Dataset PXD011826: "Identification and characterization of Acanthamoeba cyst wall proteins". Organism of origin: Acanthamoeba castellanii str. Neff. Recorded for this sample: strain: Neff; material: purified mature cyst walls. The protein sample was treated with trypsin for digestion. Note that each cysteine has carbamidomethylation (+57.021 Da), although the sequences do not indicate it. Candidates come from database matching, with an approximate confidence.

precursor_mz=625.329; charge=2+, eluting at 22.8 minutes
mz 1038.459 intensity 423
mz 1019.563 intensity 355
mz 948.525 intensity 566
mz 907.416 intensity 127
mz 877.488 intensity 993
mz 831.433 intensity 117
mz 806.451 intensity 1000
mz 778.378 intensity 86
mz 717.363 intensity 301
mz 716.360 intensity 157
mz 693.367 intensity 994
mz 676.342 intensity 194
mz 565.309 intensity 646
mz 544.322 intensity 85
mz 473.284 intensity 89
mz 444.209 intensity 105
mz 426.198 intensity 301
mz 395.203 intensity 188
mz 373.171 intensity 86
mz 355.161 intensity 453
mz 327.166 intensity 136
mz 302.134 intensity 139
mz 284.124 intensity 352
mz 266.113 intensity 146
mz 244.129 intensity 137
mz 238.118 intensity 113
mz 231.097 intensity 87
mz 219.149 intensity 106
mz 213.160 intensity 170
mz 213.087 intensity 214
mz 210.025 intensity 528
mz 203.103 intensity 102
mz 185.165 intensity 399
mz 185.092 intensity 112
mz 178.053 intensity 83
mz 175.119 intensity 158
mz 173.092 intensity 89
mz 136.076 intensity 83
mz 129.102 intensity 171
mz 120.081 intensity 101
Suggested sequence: ETAAAIQGLGYR
Estimated probability: 0.99
Modifications: none
Calculated monoisotopic mass: 1248.6463 Da
Explained intensity: 68%
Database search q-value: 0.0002
Source protein: Ribosomal protein L22, putative (ACA1_267880, L8H2L6)
Residues: 33-44
Order not fixed by the main ion series: E1-T2, G8-L9, G10-Y11
Fragment matches:
immonium Y 136.076
internal TA 173.092
y1 175.119
a2 203.103
b2-H2O 213.087
b2 231.097
internal TAA 244.129
b3-H2O 284.124
b3 302.134
b4-H2O 355.161
b4 373.171
y3 395.203
b5-H2O 426.198
b5 444.209
y5 565.309
y6-NH3 676.342
y6 693.367
y7 806.451
y8 877.488
y9 948.525
y10 1019.563